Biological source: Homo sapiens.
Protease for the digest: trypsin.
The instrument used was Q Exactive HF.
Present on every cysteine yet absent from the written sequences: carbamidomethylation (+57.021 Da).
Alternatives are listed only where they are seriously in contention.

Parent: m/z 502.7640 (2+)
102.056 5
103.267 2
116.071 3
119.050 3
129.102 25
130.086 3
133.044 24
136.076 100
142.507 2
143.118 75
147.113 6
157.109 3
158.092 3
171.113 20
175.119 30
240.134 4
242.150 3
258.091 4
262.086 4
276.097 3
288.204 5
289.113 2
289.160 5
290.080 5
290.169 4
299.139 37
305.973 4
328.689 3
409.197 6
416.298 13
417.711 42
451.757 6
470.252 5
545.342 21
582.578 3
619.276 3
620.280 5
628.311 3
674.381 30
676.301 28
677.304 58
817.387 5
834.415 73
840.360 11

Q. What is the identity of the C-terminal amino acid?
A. Arginine (R)

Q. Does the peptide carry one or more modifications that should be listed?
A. None to report.

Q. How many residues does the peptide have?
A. The peptide has 8 residues.

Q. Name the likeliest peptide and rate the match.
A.
1. AVCEEKIR (confidence 0.99)

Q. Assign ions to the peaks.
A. 102.056 = immonium E | 133.044 = immonium C(cam) | 143.118 = a2 | 157.109 = y1-H2O | 158.092 = y1-NH3 | 171.113 = b2 | 175.119 = y1 | 262.086 = CE-CO internal | 288.204 = y2 | 290.080 = CE internal | 328.689 = y5-H2O^2 | 409.197 = y6-NH3^2 | 416.298 = y3 | 417.711 = y6^2 | 545.342 = y4 | 674.381 = y5 | 817.387 = y6-NH3 | 834.415 = y6

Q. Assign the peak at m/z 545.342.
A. What appears at m/z 545.342 is y4, namely the last 4 residues (EKIR), charge 1+.

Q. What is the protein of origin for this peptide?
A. Malonate--CoA ligase ACSF3, mitochondrial (ACSF3, Q4G176), residues 319 to 326.

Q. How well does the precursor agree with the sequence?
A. The m/z calculates to 502.7633, so the error is +1.4 ppm.

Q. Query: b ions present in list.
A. b2.